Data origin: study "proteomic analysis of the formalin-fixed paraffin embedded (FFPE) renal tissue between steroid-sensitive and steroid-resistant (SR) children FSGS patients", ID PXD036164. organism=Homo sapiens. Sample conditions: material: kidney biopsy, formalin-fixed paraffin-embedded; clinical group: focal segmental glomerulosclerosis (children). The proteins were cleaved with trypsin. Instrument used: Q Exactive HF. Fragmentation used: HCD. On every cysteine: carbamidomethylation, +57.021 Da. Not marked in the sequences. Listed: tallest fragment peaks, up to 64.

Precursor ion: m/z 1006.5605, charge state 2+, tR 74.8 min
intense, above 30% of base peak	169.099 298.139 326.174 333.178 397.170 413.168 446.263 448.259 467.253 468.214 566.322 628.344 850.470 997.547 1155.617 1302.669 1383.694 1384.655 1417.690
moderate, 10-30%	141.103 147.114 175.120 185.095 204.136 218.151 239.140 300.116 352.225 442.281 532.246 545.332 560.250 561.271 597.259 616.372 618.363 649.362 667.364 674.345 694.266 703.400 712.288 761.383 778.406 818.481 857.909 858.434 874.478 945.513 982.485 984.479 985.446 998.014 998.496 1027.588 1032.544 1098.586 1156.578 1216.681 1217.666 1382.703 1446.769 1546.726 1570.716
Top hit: (fo)-LPIDVTEGEVISLGLPFGK (90%)
Mods: formylation on the N-terminus | Calculated mass: 2011.0878 Da | Precursor error: +9.3 ppm | Backbone bonds with an ion: 11 of 18 | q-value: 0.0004 | Organism: Homo sapiens | Measured neutral mass: 2011.106 Da
Labelled peaks: 147.11 -> y1; 204.14 -> y2; 239.14 -> b2; 326.17 -> int. PID; 352.23 -> b3; 448.26 -> y4; 467.25 -> b4; 566.32 -> b5; 618.36 -> y6; 649.36 -> b6-H2O; 667.36 -> b6; 778.41 -> b7-H2O; 818.48 -> y8; 982.49 -> b9; 997.55 -> p-H2O²⁺